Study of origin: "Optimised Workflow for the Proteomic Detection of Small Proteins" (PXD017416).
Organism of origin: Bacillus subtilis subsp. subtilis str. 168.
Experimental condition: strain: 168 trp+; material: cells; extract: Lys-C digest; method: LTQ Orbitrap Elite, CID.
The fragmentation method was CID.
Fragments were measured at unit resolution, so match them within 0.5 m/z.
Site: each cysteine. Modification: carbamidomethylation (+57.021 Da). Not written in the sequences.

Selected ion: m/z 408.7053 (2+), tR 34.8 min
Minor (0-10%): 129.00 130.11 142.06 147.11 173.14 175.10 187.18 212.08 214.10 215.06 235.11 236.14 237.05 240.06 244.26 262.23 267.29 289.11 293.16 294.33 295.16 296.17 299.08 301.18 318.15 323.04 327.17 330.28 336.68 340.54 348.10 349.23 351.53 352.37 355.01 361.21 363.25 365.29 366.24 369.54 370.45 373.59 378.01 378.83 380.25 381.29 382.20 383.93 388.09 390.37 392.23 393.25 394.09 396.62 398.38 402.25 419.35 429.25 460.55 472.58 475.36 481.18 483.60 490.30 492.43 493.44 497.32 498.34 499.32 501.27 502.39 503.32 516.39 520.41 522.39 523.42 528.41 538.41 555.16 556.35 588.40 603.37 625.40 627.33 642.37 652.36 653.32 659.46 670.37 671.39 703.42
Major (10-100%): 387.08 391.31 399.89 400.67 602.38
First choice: (carb)-MNVQGPK (probable)
Elemental formula: C33H57N11O11S
Monoisotopic mass: 815.3960 Da
Mass error: +0.1 ppm
Backbone bonds with an ion: 5 of 6
Protein match: Uncharacterized zinc protease YmfH (ymfH, O31766)
Position in protein: 253-259
Organism: Bacillus subtilis
Neutral mass: 815.396 Da
Marked peaks: {"y3": 301.18, "y4": 429.25, "y5": 528.41, "y6": 642.37, "b1": 175.10, "b6": 670.37, "b5-H2O": 555.16, "b6-NH3": 653.32, "parent-H2O++": 399.89, "b6 isotope": 671.39}